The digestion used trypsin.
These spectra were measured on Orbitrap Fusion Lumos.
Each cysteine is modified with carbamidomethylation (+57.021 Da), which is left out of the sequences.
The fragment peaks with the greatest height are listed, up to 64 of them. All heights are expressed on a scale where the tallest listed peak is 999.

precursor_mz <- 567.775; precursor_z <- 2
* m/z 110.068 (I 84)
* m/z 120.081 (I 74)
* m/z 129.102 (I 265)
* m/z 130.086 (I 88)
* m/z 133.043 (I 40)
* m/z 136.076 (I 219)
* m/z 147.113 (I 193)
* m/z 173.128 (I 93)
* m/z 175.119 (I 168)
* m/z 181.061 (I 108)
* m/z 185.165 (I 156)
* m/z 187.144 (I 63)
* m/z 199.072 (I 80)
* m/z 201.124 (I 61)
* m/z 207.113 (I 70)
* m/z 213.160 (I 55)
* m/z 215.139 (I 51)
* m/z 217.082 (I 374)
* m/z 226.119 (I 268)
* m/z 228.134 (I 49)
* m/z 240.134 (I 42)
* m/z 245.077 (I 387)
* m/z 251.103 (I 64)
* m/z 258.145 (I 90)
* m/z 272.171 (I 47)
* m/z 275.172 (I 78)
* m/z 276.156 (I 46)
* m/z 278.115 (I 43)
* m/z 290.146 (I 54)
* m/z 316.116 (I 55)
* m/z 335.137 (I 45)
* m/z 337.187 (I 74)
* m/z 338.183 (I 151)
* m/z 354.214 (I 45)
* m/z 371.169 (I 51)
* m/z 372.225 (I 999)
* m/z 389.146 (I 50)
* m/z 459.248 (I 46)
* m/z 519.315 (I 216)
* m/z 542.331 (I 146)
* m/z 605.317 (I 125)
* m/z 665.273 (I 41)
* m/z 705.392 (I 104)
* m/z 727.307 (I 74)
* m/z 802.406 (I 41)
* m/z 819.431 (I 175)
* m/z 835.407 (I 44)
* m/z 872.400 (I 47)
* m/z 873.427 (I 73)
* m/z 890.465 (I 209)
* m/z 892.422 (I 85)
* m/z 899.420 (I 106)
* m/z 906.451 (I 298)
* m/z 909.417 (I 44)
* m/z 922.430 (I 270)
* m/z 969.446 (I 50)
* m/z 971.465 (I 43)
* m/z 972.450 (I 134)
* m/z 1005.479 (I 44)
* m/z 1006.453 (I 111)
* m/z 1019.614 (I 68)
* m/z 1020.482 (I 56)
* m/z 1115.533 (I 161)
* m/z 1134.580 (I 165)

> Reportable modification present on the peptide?
Modifications to report: none.

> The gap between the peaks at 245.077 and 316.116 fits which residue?
The gap comes to 71.039. The residue that fits is alanine (A), residue mass 71.037.

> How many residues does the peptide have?
The peptide has 10 residues.

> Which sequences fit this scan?
DEANYGIPQK
Assignment confidence: 99%

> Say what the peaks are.
y3 (372.225), b2 (245.077), a2 (217.082), PQ internal (226.119), y1-H2O (129.102), Y immonium (136.076), y8 (890.465), y1 (147.113), y7 (819.431), y5 (542.331), y6 (705.392), y2-NH3 (258.145), y1-NH3 (130.086), y2 (275.172), b3 (316.116), NYG internal (335.137), y3-H2O (354.214), NY internal (278.115), y7-NH3 (802.406)

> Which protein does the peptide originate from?
Small ribosomal subunit protein RACK1 (g.19969, A0A1B6FWW0, Cuerna arida), residues 48 to 57.